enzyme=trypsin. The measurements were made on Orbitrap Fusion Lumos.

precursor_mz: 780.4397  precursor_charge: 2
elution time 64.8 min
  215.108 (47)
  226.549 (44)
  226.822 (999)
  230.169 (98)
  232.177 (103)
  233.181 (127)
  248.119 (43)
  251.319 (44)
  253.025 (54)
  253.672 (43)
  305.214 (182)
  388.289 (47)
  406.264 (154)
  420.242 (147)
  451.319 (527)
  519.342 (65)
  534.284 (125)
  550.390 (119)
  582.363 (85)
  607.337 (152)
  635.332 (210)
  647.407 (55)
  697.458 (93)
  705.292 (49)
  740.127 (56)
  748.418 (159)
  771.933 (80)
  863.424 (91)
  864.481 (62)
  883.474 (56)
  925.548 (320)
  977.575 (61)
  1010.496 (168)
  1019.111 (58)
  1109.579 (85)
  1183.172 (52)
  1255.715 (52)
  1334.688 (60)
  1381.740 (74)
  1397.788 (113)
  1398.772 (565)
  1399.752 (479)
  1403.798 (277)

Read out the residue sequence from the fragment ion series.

Converting the precursor at m/z 780.4397 (2+) to neutral mass gives 1558.865 Da.

With water plus a proton (19.018) as the starting point, the y ladder from the C-terminus reads:
y1 451.319: +432.301 = K(+304.21)
y2 550.390: +99.071 = V
y3 697.458: +147.068 = F
y5 925.548: +228.090 = a gap (could be M + P, or N + N, in either order)
From: last y ion; to: whole peptide (MH+); difference: 634.32 = an unresolved gap

b ions read from the N-terminal end; the starting point is a proton (1.007):
b1 420.242: +419.235 = D with the terminal +304.21
b2 534.284: +114.042 = N
b3 635.332: +101.048 = T
b5 863.424: +228.092 = a gap (could be D + L/I, or E + V, or M + P, or N + N, in either order)
b6 1010.496: +147.072 = F
Between the last b ion and the whole peptide (MH+ - H2O): 531.37 = a gap (could be K(+304.21) + V, in either order)

Sequence with mass gaps: [+304.2071]-DNT[228.092 Da]FVK[+304.2071].

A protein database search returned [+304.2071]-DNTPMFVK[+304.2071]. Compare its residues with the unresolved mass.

Gap 228.092 -> PM (228.093)
The peptide's calculated mass is 1558.867 Da.

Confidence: very strong
Interpreted peaks:
cleaved tag 305.214
b1 420.242
y1 451.319
b2 534.284
y2 550.390
a3 607.337
b3 635.332
y3 697.458
prec-17^2+ 771.933
b5 863.424
y5 925.548
b6 1010.496